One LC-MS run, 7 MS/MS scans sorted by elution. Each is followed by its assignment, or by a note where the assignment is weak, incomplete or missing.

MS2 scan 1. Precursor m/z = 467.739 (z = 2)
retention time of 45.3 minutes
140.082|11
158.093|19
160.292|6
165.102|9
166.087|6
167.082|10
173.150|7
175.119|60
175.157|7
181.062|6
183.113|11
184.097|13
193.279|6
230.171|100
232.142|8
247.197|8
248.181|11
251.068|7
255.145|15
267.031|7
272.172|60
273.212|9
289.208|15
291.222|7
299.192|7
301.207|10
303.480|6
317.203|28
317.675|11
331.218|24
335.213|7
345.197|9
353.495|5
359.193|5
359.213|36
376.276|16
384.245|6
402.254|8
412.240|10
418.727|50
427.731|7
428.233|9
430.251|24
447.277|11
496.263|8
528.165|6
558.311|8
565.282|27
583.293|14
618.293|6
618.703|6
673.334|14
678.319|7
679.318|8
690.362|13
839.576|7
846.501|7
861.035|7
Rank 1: none found

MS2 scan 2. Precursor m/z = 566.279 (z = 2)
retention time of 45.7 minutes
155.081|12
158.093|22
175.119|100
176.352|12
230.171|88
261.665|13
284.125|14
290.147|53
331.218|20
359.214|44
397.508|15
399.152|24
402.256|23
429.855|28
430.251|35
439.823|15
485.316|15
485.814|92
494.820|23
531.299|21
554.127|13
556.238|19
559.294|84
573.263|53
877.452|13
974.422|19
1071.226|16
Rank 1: [TMT6plex]-EAEPGEDR
Probability correct: 70%
Could also be: something unlisted - 30%
Fragment annotation:
155.081|12 <internal PG>
158.093|22 <y1-NH3>
175.119|100 <y1>
176.352|12 <none>
230.171|88 <tag ion>
261.665|13 <none>
284.125|14 <internal EPG>
290.147|53 <y2>
331.218|20 <a1>
359.214|44 <b1>
397.508|15 <none>
399.152|24 <internal PGED>
402.256|23 <a2>
429.855|28 <none>
430.251|35 <b2>
439.823|15 <none>
485.316|15 <none>
485.814|92 <none>
494.820|23 <none>
531.299|21 <a3>
554.127|13 <none>
556.238|19 <y5-NH3>
559.294|84 <b3>
573.263|53 <y5>
877.452|13 <none>
974.422|19 <none>
1071.226|16 <none>

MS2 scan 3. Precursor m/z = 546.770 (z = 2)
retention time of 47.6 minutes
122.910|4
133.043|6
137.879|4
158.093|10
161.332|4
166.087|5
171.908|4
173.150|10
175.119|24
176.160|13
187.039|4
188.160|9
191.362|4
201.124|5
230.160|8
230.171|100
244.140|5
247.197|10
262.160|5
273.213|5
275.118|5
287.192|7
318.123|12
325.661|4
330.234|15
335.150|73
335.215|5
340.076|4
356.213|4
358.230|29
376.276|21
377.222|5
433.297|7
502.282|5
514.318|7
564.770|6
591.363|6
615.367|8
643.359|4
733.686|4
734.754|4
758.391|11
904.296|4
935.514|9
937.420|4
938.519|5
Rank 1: [TMT6plex]-QVGEDC[Carbamidomethyl]R
Probability correct: 70%
Could also be: something unlisted - 30%
Fragment annotation:
122.910|4 <none>
133.043|6 <imm. C(cam)>
137.879|4 <none>
158.093|10 <y1-NH3>
161.332|4 <none>
166.087|5 <none>
171.908|4 <none>
173.150|10 <none>
175.119|24 <y1>
176.160|13 <none>
187.039|4 <none>
188.160|9 <none>
191.362|4 <none>
201.124|5 <none>
230.160|8 <none>
230.171|100 <tag ion>
244.140|5 <none>
247.197|10 <none>
262.160|5 <none>
273.213|5 <none>
275.118|5 <none>
287.192|7 <none>
318.123|12 <y2-NH3>
325.661|4 <none>
330.234|15 <a1>
335.150|73 <y2>
335.215|5 <none>
340.076|4 <none>
356.213|4 <none>
358.230|29 <b1>
376.276|21 <none>
377.222|5 <none>
433.297|7 <none>
502.282|5 <none>
514.318|7 <b3>
564.770|6 <none>
591.363|6 <none>
615.367|8 <a4>
643.359|4 <b4>
733.686|4 <none>
734.754|4 <none>
758.391|11 <b5>
904.296|4 <none>
935.514|9 <none>
937.420|4 <none>
938.519|5 <none>

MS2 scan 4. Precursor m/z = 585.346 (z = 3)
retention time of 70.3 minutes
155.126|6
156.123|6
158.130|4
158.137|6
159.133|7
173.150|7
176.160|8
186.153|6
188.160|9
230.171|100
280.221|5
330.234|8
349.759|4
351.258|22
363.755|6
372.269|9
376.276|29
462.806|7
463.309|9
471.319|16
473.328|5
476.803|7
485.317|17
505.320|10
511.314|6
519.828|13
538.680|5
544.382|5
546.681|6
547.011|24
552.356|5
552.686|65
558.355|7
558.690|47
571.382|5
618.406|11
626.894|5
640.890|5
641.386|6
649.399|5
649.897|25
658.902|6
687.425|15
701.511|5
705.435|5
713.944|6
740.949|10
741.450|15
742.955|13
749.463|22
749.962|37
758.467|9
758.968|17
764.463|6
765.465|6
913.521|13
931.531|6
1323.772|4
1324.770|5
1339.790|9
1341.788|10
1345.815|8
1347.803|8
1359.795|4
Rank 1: [TMT6plex]-K[TMT6plex]RPES[Phospho]LEK[TMT6plex]
Probability correct: 90%
Could also be: none
Chemical formula: C66[13C]12H136N16[15N]3O23P
Monoisotopic mass: 1753.0108 Da
Fragment annotation:
155.126|6 <none>
156.123|6 <none>
158.130|4 <none>
158.137|6 <none>
159.133|7 <none>
173.150|7 <none>
176.160|8 <none>
186.153|6 <none>
188.160|9 <none>
230.171|100 <tag ion>
280.221|5 <none>
330.234|8 <none>
349.759|4 <none>
351.258|22 <none>
363.755|6 <b2-NH3++>
372.269|9 <b2++>
376.276|29 <y1>
462.806|7 <none>
463.309|9 <none>
471.319|16 <none>
473.328|5 <none>
476.803|7 <b4-NH3++>
485.317|17 <b4++>
505.320|10 <y2>
511.314|6 <none>
519.828|13 <b5-H3PO4++>
538.680|5 <none>
544.382|5 <none>
546.681|6 <none>
547.011|24 <none>
552.356|5 <none>
552.686|65 <precursor-H3PO4+++>
558.355|7 <none>
558.690|47 <none>
571.382|5 <none>
618.406|11 <y3>
626.894|5 <none>
640.890|5 <b7-H3PO4++>
641.386|6 <b7-H3PO4++ 13C>
649.399|5 <none>
649.897|25 <none>
658.902|6 <none>
687.425|15 <y4-H3PO4>
701.511|5 <none>
705.435|5 <none>
713.944|6 <none>
740.949|10 <none>
741.450|15 <none>
742.955|13 <none>
749.463|22 <none>
749.962|37 <none>
758.467|9 <none>
758.968|17 <none>
764.463|6 <none>
765.465|6 <none>
913.521|13 <y6-H3PO4>
931.531|6 <none>
1323.772|4 <none>
1324.770|5 <none>
1339.790|9 <none>
1341.788|10 <none>
1345.815|8 <none>
1347.803|8 <none>
1359.795|4 <none>

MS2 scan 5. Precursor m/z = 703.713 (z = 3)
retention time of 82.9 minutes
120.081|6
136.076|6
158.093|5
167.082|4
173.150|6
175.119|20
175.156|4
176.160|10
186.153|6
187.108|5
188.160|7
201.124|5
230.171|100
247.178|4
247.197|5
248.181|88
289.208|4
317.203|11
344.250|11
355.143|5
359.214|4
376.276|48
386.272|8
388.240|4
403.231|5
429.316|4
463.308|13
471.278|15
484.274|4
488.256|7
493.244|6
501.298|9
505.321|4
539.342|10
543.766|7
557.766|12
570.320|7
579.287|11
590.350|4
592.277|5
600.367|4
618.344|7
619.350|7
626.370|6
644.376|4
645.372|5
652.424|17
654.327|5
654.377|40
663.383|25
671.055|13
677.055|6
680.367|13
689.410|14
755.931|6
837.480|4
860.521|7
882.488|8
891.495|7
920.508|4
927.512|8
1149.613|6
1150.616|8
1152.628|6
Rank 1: unknown

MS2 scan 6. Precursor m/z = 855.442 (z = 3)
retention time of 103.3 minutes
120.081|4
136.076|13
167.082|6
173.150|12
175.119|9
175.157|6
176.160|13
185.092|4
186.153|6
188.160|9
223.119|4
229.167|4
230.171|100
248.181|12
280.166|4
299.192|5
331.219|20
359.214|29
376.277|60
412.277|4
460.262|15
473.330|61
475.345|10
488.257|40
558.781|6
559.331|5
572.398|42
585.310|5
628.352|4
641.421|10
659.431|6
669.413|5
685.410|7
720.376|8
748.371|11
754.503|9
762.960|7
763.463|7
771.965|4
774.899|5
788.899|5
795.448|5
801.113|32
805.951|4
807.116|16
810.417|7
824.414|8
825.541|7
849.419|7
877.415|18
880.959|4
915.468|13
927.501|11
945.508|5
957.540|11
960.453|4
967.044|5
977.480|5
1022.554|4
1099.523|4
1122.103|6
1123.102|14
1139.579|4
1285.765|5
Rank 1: no confident match

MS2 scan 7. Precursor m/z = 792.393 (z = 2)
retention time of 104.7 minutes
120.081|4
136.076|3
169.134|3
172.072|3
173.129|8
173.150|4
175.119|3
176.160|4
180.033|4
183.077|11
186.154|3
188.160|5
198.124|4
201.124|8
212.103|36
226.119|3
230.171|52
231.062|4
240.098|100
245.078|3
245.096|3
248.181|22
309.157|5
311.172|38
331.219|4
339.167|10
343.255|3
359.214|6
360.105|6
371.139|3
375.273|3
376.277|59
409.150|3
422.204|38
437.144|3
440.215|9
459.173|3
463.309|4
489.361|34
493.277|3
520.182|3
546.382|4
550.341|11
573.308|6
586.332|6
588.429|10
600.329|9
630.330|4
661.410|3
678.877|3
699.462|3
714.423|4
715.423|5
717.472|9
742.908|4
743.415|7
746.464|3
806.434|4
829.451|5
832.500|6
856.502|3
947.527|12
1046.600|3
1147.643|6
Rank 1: no reliable match

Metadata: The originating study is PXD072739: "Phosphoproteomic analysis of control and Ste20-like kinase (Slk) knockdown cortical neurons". The sample is from Mus musculus. The study asks which phosphorylation sites in mouse cortical neurons depend on the kinase SLK. Cultured neurons were transduced with control or shRNA against Slk lentivirus (5 replicates each), TMT10plex-labelled, combined, phospho-enriched and fractionated, so each run holds all conditions mixed. Neurons lysed in SDS buffer with phosphatase inhibitors, lyophilized, trypsin digested, TMT10plex labelled, pooled, phosphopeptide enriched, fractionated by hydrophilic ion chromatography, analysed by nano LC-MS/MS on a Q Exactive. Experimental condition: material: cultured cortical neurons; time: 14-15 days in vitro; medium: Basal Medium Eagle with B-27, FBS, glucose, L-glutamine; extract: phosphopeptide enrichment; mixed conditions: control vector (channels 126-128C) and Slk knockdown shRNA (channels 129N-131). Peptides were generated by digestion with trypsin. The mass spectrometer used was Q Exactive, with HCD as the fragmentation method.